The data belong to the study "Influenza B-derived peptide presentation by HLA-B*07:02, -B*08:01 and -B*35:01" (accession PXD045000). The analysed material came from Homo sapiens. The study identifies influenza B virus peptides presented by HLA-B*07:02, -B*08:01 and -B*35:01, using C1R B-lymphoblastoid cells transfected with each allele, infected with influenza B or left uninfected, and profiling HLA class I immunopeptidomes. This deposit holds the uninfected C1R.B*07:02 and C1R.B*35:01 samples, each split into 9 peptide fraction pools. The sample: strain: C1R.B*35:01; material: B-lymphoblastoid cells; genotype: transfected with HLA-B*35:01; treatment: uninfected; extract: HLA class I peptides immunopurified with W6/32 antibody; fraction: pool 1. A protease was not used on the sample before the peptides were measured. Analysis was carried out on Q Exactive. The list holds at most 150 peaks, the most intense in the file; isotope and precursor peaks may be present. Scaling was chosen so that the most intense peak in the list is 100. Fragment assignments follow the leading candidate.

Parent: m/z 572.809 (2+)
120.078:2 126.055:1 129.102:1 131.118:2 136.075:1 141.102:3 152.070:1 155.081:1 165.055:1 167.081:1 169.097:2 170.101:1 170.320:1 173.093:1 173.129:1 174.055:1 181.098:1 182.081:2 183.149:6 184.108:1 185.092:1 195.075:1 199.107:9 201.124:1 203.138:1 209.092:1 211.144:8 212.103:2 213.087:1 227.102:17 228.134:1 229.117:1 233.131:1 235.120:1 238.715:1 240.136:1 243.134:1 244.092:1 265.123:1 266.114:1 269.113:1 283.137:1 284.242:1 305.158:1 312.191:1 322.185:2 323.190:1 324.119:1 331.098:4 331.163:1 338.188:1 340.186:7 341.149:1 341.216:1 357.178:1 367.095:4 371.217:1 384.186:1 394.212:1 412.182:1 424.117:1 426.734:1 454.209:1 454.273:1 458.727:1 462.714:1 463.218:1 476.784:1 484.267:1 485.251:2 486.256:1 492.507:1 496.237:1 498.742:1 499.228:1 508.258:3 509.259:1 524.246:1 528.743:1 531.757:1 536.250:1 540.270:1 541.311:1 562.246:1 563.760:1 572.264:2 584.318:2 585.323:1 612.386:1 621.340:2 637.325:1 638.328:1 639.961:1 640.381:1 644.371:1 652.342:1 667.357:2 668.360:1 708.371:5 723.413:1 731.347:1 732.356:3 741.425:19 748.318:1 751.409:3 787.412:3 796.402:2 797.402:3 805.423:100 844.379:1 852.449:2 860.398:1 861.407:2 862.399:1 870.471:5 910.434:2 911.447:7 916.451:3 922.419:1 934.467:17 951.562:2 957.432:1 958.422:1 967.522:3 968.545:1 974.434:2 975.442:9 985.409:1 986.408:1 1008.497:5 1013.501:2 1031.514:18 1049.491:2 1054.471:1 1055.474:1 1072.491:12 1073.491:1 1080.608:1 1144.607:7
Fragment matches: 265.123 -> y2 +VM[Oxidation], 508.258 -> y4 +RS, 621.340 -> y5 +I, 708.371 -> y6 +S, 805.423 -> y7 +P, 934.467 -> y8 +E, 1031.514 -> y9 +P, 211.144 -> b2 +LP, 340.186 -> b3 +E, 201.124 -> y2-CH4SO, 644.371 -> y6-CH4SO, 741.425 -> y7-CH4SO, 787.412 -> y7-H2O, 394.212 -> y7-H2O++, 870.471 -> y8-CH4SO, 916.451 -> y8-H2O, 458.727 -> y8-H2O++, 967.522 -> y9-CH4SO, 1013.501 -> y9-H2O, 183.149 -> a2, 312.191 -> a3, 1144.607 -> prec, 167.081 -> int. PS-H2O, 185.092 -> int. PS, 199.107 -> int. PE-CO, 209.092 -> int. PE-H2O, 227.102 -> int. PE, 541.311 -> int. PSIRS, 640.381 -> int. PSIRSV, 509.259 -> y4 iso1
Candidate sequences:
  LPEPSIRSVM[Oxidation]: confident
PTMs: oxidation on M10
Molecular formula: C49H85N13O16S
Bond coverage: 7 of 9
Neutral mass: 1143.603 Da
Residues whose order the peaks leave open: R7-S8, V9-M10
Likely interfering peptide: APNEM[Oxidation]VYRF (2+), giving 169.097 -> b2, 283.137 -> b3, 322.185 -> y2, 412.182 -> b4, 485.251 -> y3, 584.318 -> y4, 860.398 -> y6, 974.434 -> y7